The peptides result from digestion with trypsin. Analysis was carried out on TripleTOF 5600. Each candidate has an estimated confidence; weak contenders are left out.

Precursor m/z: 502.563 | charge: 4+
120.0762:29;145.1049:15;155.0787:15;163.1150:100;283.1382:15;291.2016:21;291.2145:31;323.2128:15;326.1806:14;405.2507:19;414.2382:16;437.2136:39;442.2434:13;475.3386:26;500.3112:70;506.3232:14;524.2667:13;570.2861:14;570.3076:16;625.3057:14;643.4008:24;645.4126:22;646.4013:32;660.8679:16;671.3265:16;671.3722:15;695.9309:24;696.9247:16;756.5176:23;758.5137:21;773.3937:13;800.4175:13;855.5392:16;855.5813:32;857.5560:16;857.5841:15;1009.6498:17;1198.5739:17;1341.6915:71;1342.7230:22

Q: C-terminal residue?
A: K, that is, lysine.

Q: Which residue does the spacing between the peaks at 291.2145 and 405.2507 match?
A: Spacing 114.0362 -> asparagine (N), residue mass 114.0429.

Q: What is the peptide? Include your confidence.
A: {"[iTRAQ4plex]-K[iTRAQ4plex]IDIVPGPGQVIPNK[iTRAQ4plex]": "99%"}

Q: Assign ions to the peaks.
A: y1 = 291.2145; b3++ = 323.2128; y2 = 405.2507; b7++ = 506.3232; b3 = 645.4126; b11++ = 696.9247; b4 = 758.5137; b5 = 857.5560